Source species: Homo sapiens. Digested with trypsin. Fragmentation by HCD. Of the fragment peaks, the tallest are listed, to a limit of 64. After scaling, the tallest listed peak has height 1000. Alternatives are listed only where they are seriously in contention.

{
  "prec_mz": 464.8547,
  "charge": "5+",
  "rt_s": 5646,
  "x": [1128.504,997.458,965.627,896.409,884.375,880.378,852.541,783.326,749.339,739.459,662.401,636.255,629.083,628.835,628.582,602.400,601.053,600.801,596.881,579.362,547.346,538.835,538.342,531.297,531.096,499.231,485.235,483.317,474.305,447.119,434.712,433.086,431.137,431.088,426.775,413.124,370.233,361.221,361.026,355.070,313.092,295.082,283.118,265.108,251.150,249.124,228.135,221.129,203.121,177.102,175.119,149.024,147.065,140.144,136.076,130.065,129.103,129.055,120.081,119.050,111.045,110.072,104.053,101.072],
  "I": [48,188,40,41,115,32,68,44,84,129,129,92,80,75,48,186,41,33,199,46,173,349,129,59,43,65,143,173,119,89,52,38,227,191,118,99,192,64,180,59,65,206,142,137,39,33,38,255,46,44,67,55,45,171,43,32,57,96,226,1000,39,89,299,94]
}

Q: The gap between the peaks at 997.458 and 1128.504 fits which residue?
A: The observed gap, 131.046, agrees with the residue mass of methionine (M), 131.040.

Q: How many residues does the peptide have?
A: It contains 19 residues.

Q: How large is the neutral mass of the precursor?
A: In daltons, 2319.237, from (m/z − 1.00728) × 5.

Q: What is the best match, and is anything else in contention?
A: {"TFDRFC[Carbamidomethyl]GLMVQLLHKLSVR": "firm"}

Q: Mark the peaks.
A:
- 101.07: immonium Q
- 104.05: immonium M
- 110.07: immonium H
- 120.08: immonium F
- 175.12: y1
- 221.13: a2
- 228.14: int VQ
- 249.12: b2
- 251.15: int LH
- 361.22: y3
- 370.23: y6²⁺
- 426.78: y7²⁺
- 474.31: y4
- 483.32: y8²⁺
- 499.23: b8²⁺
- 538.34: y9-H2O²⁺
- 538.84: y9-NH3²⁺
- 547.35: y9²⁺
- 596.88: y10²⁺
- 602.40: y5
- 662.40: y11²⁺
- 739.46: y6
- 852.54: y7
- 884.38: b7
- 965.63: y8
- 997.46: b8
- 1128.50: b9